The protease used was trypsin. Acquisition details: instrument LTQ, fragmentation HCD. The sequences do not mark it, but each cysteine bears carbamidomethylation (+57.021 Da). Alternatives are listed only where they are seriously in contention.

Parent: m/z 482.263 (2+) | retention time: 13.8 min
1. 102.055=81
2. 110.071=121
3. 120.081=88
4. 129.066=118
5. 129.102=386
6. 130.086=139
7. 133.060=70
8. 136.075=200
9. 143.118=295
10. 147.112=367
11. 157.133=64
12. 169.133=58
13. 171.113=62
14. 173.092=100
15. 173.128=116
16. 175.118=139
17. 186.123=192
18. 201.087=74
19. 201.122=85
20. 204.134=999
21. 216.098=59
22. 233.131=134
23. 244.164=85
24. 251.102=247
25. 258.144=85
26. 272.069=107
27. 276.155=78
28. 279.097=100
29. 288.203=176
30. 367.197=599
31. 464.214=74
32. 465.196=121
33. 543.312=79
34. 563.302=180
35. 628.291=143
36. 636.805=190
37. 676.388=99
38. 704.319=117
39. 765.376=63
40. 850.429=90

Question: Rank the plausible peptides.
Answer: LSGYPTTPK, very strong

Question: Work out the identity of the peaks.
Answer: 147.11 y1, 244.16 y2, 543.31 y5, 850.43 y8, 201.12 b2, 258.14 b3, 129.10 y1-H2O, 130.09 y1-NH3, 173.13 a2, 136.08 immonium Y

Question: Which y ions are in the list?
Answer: y1, y2, y5 and y8.